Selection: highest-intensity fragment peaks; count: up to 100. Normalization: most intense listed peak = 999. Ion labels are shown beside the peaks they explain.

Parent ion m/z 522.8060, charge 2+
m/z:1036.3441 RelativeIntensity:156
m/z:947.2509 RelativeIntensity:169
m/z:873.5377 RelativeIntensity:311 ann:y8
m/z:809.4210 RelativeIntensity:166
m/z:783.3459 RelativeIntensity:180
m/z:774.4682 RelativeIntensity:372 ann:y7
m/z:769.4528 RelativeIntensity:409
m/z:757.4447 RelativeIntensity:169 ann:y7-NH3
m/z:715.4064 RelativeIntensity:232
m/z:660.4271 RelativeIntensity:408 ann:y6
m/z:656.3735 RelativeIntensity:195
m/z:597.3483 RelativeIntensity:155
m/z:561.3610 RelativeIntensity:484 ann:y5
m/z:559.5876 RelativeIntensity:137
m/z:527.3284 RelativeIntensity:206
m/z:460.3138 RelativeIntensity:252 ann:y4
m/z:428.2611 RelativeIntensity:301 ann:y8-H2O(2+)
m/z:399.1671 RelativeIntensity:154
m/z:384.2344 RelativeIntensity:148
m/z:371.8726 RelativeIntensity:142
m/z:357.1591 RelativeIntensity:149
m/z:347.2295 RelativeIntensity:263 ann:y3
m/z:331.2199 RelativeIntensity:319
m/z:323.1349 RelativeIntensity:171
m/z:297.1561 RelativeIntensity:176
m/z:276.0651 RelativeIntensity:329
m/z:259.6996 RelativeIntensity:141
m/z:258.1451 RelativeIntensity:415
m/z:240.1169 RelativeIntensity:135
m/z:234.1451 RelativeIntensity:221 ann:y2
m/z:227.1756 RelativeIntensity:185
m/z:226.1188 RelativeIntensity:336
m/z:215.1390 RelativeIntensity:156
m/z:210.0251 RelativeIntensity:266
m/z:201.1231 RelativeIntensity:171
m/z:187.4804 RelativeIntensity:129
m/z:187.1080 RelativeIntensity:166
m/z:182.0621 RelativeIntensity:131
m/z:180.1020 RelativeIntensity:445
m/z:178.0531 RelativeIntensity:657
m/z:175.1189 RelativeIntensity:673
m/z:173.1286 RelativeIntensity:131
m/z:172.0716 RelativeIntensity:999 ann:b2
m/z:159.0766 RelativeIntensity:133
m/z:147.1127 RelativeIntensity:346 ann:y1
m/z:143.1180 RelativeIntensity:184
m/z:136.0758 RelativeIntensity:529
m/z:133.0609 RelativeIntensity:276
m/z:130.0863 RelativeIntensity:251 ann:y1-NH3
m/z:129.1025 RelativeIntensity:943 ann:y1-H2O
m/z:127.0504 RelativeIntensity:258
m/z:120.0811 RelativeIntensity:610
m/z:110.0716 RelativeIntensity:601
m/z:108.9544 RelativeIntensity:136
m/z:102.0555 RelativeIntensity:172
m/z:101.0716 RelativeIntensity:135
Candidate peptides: {"GNVNVTLLSK": "high"}
PTMs: none | Calculated monoisotopic mass: 1043.5975 Da | Error: -0.1 ppm | Matched intensity: 33% | Backbone bonds with an ion: 8 of 9 | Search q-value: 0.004 | Peptide ends: one end was not made by the enzyme | Order not fixed by the main ion series: G1-N2

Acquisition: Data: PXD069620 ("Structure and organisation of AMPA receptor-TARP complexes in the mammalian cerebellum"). Material from Sus scrofa domesticus was analysed. The sample: material: cerebellar synaptosome AMPA receptor complexes; treatment: GluA4 nanobody (Nb74) pull-down. The peptides come from proteins digested with trypsin. Precursors were fragmented using HCD; instrument: Q Exactive Plus.